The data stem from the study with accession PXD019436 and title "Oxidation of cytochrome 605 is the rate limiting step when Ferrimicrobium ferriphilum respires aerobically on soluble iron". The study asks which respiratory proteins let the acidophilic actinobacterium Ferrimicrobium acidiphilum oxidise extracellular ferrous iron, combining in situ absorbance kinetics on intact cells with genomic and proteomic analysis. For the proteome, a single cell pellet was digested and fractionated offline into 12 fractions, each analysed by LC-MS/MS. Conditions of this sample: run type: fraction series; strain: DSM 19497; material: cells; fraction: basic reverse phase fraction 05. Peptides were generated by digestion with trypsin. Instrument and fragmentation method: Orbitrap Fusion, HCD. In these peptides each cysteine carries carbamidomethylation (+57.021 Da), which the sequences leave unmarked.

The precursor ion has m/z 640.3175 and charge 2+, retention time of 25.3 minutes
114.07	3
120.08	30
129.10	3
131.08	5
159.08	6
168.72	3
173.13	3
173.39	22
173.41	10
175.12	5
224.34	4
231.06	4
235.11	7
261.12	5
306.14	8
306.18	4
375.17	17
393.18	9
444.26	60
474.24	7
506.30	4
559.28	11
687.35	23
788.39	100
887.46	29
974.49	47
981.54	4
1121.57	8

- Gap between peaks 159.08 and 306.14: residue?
  The gap amounts to 147.06; the matching residue is phenylalanine (F) at residue mass 147.07.

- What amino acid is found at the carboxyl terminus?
  Arginine, i.e. R.

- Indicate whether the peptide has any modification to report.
  No, none to report.

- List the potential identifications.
  SAFSVTQDPATR - 99%

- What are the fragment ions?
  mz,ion
120.08,imm(F)
131.08,a2
159.08,b2
175.12,y1
235.11,int. FS
306.14,b3
375.17,b4-H2O
393.18,b4
444.26,y4
474.24,b5-H2O
559.28,y5
687.35,y6
788.39,y7
887.46,y8
974.49,y9
1121.57,y10